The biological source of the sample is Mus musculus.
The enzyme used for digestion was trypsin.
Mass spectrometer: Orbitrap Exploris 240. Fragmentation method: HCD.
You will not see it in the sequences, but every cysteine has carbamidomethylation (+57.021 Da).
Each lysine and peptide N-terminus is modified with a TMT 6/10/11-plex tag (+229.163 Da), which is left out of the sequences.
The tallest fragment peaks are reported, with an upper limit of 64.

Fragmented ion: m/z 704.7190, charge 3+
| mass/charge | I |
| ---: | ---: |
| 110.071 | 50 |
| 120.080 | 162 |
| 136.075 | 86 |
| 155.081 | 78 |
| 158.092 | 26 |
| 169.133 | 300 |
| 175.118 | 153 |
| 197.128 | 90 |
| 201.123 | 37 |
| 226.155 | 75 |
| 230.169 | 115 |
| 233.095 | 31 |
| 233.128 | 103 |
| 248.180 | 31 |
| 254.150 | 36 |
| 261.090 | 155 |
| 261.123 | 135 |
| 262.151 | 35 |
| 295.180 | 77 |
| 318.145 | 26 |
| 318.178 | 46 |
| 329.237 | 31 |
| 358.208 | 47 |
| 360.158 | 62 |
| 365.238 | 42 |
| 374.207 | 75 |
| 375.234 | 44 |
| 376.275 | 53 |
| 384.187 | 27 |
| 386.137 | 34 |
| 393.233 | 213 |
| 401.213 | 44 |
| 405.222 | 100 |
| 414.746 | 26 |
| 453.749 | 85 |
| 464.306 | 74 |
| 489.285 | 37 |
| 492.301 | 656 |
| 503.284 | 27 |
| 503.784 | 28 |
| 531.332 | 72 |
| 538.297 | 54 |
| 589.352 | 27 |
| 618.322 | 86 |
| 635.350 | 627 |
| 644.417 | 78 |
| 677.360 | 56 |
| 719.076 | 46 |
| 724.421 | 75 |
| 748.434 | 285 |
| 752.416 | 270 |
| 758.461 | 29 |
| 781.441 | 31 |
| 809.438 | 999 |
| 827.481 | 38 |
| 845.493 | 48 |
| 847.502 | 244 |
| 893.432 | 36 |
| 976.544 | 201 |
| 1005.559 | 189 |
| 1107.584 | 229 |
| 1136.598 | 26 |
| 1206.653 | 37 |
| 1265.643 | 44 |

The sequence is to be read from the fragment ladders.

Converting the precursor at m/z 704.7190 (3+) to neutral mass gives 2111.135 Da.

y ions read from the C-terminal end; the starting point is water plus a proton (19.018):
y1 175.118: +156.100 = R
y2 262.151: +87.033 = S
y3 375.234: +113.083 = L/I
y4 538.297: +163.063 = Y
y5 635.350: +97.053 = P
y6 748.434: +113.084 = L/I
y7 847.502: +99.068 = V
y8 976.544: +129.042 = E
y9 1107.584: +131.040 = M
y10 1206.653: +99.069 = V
From the end of the y ladder to the whole peptide (MH+): 905.49 = a stretch of undetermined residues

b ladder (N-terminus first), start = proton (1.007):
b1 393.233: +392.226 = Y with the terminal +229.16
b2 492.301: +99.068 = V
b3 589.352: +97.051 = P
b4 752.416: +163.064 = Y
b5 809.438: +57.022 = G
b7 1005.559: +196.121 = possibly P + V (order not shown)
b8 1136.598: +131.039 = M
b9 1265.643: +129.045 = E

b 809.438 plus y 1206.653 differs from the neutral mass plus two protons by 97.06 = P

YVPYGPVMEVLPYLSR matches; calculated mass 2111.133 Da. Caveat: nothing in these steps tells L from I.

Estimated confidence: 99%
Ion assignments: 809.438: b5, 492.301: b2, 635.350: y5, 169.133: internal-VP-CO, 748.434: y6, 752.416: b4, 847.502: y7, 1107.584: y9, 393.233: b1, 976.544: y8, 1005.559: b7, 261.090: internal-ME, 175.118: y1, 261.123: internal-PY, 230.169: whole tag, 233.128: internal-PY-CO, 197.128: internal-VP, 136.075: imm(Y), 618.322: y5-NH3, 155.081: internal-GP, 724.421: a4, 374.207: internal-LPY, 464.306: a2, 360.158: internal-VME, 538.297: y4, 358.208: y3-NH3, 318.178: y5++, 375.234: y3, 1265.643: b9, 365.238: a1, 201.123: internal-LS, 1206.653: y10, 254.150: internal-GPV, 262.151: y2, 233.095: internal-ME-CO, 781.441: a5, 589.352: b3, 158.092: y1-NH3, 1136.598: b8, 318.145: internal-PYG